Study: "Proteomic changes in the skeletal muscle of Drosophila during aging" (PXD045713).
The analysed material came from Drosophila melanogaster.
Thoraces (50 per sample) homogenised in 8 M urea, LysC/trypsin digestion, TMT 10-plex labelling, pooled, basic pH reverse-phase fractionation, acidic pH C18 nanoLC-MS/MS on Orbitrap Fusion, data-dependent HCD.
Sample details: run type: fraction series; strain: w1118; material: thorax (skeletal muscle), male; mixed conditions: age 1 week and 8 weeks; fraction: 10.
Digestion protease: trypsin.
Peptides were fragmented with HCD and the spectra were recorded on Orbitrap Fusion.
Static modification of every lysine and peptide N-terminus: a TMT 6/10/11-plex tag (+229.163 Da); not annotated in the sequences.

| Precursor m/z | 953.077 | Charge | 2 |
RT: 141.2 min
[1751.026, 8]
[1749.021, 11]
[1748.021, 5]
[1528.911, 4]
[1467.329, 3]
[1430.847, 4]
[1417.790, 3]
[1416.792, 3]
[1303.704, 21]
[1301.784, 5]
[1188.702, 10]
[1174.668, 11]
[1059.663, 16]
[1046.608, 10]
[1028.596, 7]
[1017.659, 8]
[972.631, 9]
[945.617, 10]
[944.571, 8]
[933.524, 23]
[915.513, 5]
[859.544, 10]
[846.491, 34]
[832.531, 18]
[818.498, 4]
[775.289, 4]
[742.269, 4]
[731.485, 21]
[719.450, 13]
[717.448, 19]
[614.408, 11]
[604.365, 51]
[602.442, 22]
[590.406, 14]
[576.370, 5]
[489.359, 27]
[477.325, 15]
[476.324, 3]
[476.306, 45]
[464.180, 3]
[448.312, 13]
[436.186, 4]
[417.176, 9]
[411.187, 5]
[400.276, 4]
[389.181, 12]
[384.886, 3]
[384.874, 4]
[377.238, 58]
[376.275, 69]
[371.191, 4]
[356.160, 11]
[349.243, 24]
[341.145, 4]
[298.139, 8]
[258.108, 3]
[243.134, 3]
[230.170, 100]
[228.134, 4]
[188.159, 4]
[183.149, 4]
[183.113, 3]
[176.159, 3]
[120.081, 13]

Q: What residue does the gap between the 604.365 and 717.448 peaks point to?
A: The residue matching the gap of 113.083 is leucine or isoleucine (L/I), residue mass 113.084.

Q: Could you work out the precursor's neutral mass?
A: Subtract 1.00728 from the m/z and multiply the result by 2: 1904.139 Da.

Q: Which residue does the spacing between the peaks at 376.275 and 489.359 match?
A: That is a gap of 113.084, so it matches leucine or isoleucine (L/I) (residue mass 113.084).

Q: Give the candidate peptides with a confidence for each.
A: FVQLESLQELLK - high, 99%

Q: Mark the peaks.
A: imm. F = 120.081; int. VQ = 228.134; cleaved tag = 230.170; int. LE = 243.134; int. QE = 258.108; a1+ = 349.243; int. QLE = 371.191; y1+ = 376.275; b1+ = 377.238; a2+ = 448.312; b2+ = 476.306; y2+ = 489.359; a3+ = 576.370; y3+ = 602.442; b3+ = 604.365; b4+ = 717.448; y4+ = 731.485; a5+ = 818.498; b5+ = 846.491; y5+ = 859.544; b6-H2O+ = 915.513; b6+ = 933.524; precursor-NH3++ = 944.571; y6+ = 972.631; b7-H2O+ = 1028.596; b7+ = 1046.608; y7+ = 1059.663; b8+ = 1174.668; y8+ = 1188.702; y9+ = 1301.784; b9+ = 1303.704; b10+ = 1416.792; b10+ 13C = 1417.790; y11+ = 1528.911

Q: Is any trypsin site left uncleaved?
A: Missed sites: 0.

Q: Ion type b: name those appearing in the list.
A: b1, b2, b3, b4, b5, b6, b7, b8, b9 and b10.

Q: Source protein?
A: Golgi-specific brefeldin A-resistance guanine nucleotide exchange factor 1 (garz, A1Z8W8), residues 1075 to 1086.

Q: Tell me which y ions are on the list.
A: y1, y2, y3, y4, y5, y6, y7, y8, y9 and y11.